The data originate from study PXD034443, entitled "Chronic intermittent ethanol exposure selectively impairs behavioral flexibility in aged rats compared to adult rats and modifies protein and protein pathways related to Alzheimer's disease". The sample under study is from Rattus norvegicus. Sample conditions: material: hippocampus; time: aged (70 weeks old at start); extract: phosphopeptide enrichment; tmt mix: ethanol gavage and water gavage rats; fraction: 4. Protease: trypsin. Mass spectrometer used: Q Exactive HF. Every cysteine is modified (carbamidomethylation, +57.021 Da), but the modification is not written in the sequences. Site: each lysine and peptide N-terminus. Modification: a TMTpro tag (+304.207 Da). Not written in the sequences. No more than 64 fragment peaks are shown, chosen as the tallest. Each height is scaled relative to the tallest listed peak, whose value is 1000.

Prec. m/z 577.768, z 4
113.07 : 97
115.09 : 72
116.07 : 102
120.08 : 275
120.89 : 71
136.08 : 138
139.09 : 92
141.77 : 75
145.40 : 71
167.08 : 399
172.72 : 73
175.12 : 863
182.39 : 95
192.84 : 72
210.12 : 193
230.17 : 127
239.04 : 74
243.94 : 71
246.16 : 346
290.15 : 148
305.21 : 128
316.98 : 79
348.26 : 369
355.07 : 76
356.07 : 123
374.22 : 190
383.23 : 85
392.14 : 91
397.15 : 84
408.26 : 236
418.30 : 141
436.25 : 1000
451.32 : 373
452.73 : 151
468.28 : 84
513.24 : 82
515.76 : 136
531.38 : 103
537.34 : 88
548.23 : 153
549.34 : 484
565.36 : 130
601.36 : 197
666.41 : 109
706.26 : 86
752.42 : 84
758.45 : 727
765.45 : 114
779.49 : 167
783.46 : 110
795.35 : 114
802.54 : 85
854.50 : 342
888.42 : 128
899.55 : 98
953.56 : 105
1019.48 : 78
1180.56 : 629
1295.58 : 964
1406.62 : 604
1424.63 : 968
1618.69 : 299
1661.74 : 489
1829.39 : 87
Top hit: MLAS(+79.97)PEDFETVREEDR (prob. 0.99)
Elemental formula: C88[13C]7H152N23[15N]2O37PS
Intensity explained: 50%
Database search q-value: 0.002
Precursor neutral mass: 2307.043 Da
Order not fixed by the main ion series: A3-P5, F8-E9, T10-R12
Assignments:
| m/z | ion |
|---|---|
| 120.08 | immonium F |
| 175.12 | y1+ |
| 290.15 | y2+ |
| 305.21 | tag ion |
| 392.14 | EDF internal |
| 408.26 | a1+ |
| 436.25 | b1+ |
| 452.73 | y7++ |
| 548.23 | y4+ |
| 549.34 | b2+ |
| 1180.56 | y9+ |
| 1295.58 | y10+ |
| 1406.62 | y11-H2O+ |
| 1424.63 | y11+ |
| 1661.74 | y14-H3PO4+ |